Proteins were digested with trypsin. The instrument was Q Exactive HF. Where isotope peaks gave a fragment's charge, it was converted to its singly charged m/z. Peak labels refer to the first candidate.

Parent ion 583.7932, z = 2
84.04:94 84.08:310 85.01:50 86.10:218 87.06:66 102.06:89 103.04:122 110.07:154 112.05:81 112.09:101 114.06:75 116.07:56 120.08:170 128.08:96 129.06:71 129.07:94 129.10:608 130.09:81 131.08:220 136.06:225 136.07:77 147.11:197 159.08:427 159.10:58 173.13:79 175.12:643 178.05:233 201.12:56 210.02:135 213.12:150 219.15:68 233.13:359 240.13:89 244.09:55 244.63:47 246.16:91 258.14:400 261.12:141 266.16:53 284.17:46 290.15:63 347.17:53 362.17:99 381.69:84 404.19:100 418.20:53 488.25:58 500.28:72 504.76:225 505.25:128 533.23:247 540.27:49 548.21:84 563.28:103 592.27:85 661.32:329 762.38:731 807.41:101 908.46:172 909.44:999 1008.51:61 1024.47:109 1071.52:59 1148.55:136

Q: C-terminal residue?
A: Arginine, symbol R.

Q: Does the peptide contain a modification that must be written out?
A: None to report.

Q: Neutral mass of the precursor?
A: That works out to 1165.572 Da: (m/z − 1.00728) × 2.

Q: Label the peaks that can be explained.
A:
| m/z | ion |
|---|---|
| 175.12 | y1 +R |
| 290.15 | y2 +D |
| 404.19 | y3 +N |
| 533.23 | y4 +E |
| 661.32 | y5 +K |
| 762.38 | y6 +T |
| 381.69 | y6^2+ |
| 909.44 | y7 +F |
| 1008.51 | y8 +V |
| 504.76 | y8^2+ |
| 159.08 | b2 +SA |
| 258.14 | b3 +V |
| 240.13 | b3-H2O |
| 488.25 | b5-H2O |
| 131.08 | a2 |
| 244.09 | EN internal |
| 84.04 | immonium E-H2O |
| 84.08 | immonium K-NH3 |
| 87.06 | immonium N |
| 102.06 | immonium E |
| 112.09 | immonium R-NH3 |
| 120.08 | immonium F |

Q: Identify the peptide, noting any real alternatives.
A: SAVFTKENDR
Conf.: 0.99

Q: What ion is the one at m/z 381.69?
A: The ion y6^2+ accounts for m/z 381.69: the last 6 residues (TKENDR), charge 2+.

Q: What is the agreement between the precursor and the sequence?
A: With a calculated m/z of 583.7937, the error comes to -0.8 ppm.

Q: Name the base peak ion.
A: It is y7 at m/z 909.44: the last 7 residues (FTKENDR), charge 1+.